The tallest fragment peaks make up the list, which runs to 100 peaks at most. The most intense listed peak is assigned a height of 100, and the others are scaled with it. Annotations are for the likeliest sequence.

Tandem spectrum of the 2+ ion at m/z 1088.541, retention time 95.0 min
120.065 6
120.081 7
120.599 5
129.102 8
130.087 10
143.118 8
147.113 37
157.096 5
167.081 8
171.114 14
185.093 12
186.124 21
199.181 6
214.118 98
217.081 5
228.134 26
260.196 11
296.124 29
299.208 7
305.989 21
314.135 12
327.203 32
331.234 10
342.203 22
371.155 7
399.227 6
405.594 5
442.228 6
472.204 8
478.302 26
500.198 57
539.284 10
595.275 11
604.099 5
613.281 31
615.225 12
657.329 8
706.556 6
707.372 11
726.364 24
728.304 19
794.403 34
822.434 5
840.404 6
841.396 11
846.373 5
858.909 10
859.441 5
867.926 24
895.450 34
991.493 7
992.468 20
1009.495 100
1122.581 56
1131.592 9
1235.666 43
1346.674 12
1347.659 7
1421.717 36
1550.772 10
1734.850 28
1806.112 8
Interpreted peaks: 147.113 y1; 260.196 y2; 331.234 y3; 478.302 y4; 707.372 y6; 794.403 y7; 895.450 y8; 1009.495 y9; 1122.581 y10; 1235.666 y11; 1421.717 y13; 1550.772 y14; 1734.850 y16; 867.926 y16 2+; 214.118 b2; 327.203 b3; 442.228 b4; 539.284 b5; 129.102 y1-H2O; 130.087 y1-NH3; 991.493 y9-H2O; 992.468 y9-NH3; 186.124 a2; 299.208 a3; 157.096 internal PS-CO; 167.081 internal PS-H2O; 185.093 internal PS; 217.081 internal SE; 228.134 internal IN; 296.124 internal PSE-H2O; 314.135 internal PSE; 342.203 internal LLD; 371.155 internal PSEG; 500.198 internal PSEGE; 613.281 internal PSEGEL; 120.081 imm F
Candidates, best first:
* [Carbamyl]-GLLDPSEGELINTSNDFAIK (tentative)
* [Carbamyl]-GLLDPSEGELINTSNDFALK (speculative)
Leucine and isoleucine cannot be told apart here.
Neutral mass: 2175.067 Da

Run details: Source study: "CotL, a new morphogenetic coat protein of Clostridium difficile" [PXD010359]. Sample origin: Clostridioides difficile 630. Experimental condition: strain: 630; material: spores; extract: total spore proteins, urea 8 M. Protease for the digest: trypsin. Measured on Q Exactive HF (HCD).